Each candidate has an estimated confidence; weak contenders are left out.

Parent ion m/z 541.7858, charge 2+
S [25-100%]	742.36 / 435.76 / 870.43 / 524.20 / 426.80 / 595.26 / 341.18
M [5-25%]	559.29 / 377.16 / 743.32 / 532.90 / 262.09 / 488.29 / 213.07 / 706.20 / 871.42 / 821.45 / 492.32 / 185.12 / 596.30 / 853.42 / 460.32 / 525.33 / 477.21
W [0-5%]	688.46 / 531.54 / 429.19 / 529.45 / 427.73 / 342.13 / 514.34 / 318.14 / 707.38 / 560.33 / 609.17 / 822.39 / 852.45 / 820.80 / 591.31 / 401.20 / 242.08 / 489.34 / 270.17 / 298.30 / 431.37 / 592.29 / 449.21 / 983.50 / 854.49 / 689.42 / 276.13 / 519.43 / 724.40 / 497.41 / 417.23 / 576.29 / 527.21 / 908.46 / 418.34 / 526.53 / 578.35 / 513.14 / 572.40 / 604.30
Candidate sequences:
1. VLQFAFDSR (very strong)
Modifications: none
Calculated mass: 1081.5556 Da
Mass error: +1.3 ppm
Matched intensity: 89%
Cleavages seen: 7 of 8
Neutral mass: 1081.557 Da
Order taken from the database: S8-R9
Marked peaks: a2 (185.12), b2 (213.07), y2 (262.09), b3 (341.18), y3 (377.16), y7-H2O++ (426.80), y7++ (435.76), a4 (460.32), b4 (488.29), b4 13C (489.34), y8++ (492.32), y4 (524.20), y4 13C (525.33), p-H2O++ (532.90), b5 (559.29), b5 13C (560.33), y5 (595.26), y5 13C (596.30), b6-H2O (688.46), y6 (742.36), y6 13C (743.32), b7 (821.45), b7 13C (822.39), y7-H2O (852.45), y7-NH3 (853.42), y7-NH3 13C (854.49), y7 (870.43), y7 13C (871.42)

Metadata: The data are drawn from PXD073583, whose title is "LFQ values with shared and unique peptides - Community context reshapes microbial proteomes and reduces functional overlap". Synthetic consortia of gut-derived bacteria were grown as single cultures, pairwise cultures and four-member communities in YCFA medium with wheat straw fiber or fructose as the carbon source. Proteomes of cell pellets and supernatants were profiled to test how community partners, versus carbon source, shape each species' protein abundance and functional overlap. Proteins were cut into peptides with trypsin. Fragmentation was carried out by CID. The fragment scans are low resolution (about ±0.5 m/z).